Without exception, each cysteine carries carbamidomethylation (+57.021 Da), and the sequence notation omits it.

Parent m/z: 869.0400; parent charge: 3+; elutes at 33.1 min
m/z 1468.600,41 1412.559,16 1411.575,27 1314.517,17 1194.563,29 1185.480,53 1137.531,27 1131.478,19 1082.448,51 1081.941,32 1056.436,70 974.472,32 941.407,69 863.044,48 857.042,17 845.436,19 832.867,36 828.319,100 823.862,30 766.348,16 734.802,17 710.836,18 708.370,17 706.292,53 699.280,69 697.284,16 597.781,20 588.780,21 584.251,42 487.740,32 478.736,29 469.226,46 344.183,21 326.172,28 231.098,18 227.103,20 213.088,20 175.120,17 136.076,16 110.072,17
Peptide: ETIVHQHEYGPEEN[Deamidated]LEDDMYR
Estimated confidence: 0.90
Other possibilities: none
Elemental formula: C111H161N29O42S
Precursor mass error: -3.6 ppm
Backbone bonds with an ion: 17 of 20
Observed mass: 2604.098 Da
Residues whose order the peaks leave open: E1-T2, H5-Q6, M19-Y20
Fragment matches: y1 175.120, y3 469.226, y4 584.251, y5 699.280, y6 828.319, y7 941.407, y8 1056.436, y9 1185.480, y10 1314.517, y11 1411.575, y11++ 706.292, y12 1468.600, y12++ 734.802, y17++ 1081.941, y18++ 1131.478, b2 231.098, b3 344.183, b6 708.370, b7 845.436, b8 974.472, b8++ 487.740, b9 1137.531, b10 1194.563, b10++ 597.781, b12++ 710.836, b14++ 832.867, y11-H2O++ 697.284, b2-H2O 213.088, b3-H2O 326.172, b8-H2O++ 478.736, b10-H2O++ 588.780, b13-H2O++ 766.348, b14-H2O++ 823.862, p-H2O+++ 863.044, int. PE 227.103, imm(H) 110.072, imm(Y) 136.076, y17++ isotope 1082.448

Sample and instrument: The biological source of the sample is Homo sapiens. Protease used: trypsin. MS2 fragmentation method: HCD.